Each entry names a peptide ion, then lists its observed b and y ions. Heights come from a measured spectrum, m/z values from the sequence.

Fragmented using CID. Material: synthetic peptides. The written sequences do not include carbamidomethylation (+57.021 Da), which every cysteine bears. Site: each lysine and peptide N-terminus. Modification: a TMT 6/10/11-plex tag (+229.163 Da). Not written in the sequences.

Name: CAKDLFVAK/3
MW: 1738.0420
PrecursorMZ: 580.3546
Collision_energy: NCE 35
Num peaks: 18
273.694 10 y3(2+)
376.276 210 y1
390.201 20 b1
409.752 30 b3(2+)
447.313 180 y2
461.238 30 b2
467.265 999 b4(2+)
523.807 180 b5(2+)
546.381 230 y3
597.341 240 b6(2+)
639.913 50 y7(2+)
646.875 220 b7(2+)
675.431 70 y8(2+)
682.394 110 b8(2+)
693.450 140 y4
806.534 280 y5
921.561 20 y6
933.523 20 b4

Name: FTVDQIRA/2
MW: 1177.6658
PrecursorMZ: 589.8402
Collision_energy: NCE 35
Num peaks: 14
244.153 10 y4(2+)
246.156 10 y2
359.240 20 y3
377.239 90 b1
478.286 80 b2
487.299 859 y4
545.316 300 b7(2+)
577.355 90 b3
602.326 30 y5
692.382 999 b4
701.394 50 y6
802.442 160 y7
820.440 200 b5
933.524 80 b6

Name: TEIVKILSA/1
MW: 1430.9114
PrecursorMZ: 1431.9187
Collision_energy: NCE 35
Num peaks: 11
460.260 40 b2
573.345 60 b3
672.413 90 b4
760.513 100 y5
859.581 50 y6
972.665 60 y7
1029.671 919 b5
1101.708 40 y8
1142.755 999 b6
1255.839 989 b7
1342.871 430 b8

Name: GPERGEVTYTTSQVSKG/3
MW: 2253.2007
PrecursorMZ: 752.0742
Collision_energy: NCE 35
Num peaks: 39
287.192 30 b1
335.198 40 b4(2+)
363.708 20 b5(2+)
384.244 20 b2
428.230 160 b6(2+)
433.297 90 y2
477.764 60 b7(2+)
513.287 70 b3
520.329 899 y3
528.288 150 b8(2+)
600.327 30 y9(2+)
609.819 210 b9(2+)
619.398 609 y4
650.851 50 y10(2+)
660.343 330 b10(2+)
669.388 40 b4
700.385 60 y11(2+)
710.867 290 b11(2+)
754.383 40 b12(2+)
818.412 999 b13(2+)
834.488 380 y6
855.452 60 b6
867.947 779 b14(2+)
871.468 110 y14(2+)
911.463 160 b15(2+)
935.536 170 y7
954.521 40 b7
984.515 80 y16(2+)
1036.584 110 y8
1055.568 50 b8
1199.647 30 y9
1218.632 60 b9
1300.695 20 y10
1319.679 40 b10
1399.763 40 y11
1420.727 30 b11
1507.759 30 b12
1635.818 20 b13
1734.886 20 b14

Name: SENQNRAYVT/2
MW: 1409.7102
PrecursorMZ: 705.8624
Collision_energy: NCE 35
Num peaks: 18
317.202 20 b1
446.245 90 b2
479.749 170 b6(2+)
515.267 70 b7(2+)
547.765 10 y9(2+)
560.288 60 b3
596.799 529 b8(2+)
609.336 150 y5
646.333 999 b9(2+)
688.346 629 b4
723.378 60 y6
802.389 50 b5
851.437 20 y7
965.480 80 y8
1029.527 20 b7
1094.522 40 y9
1192.591 50 b8
1291.659 10 b9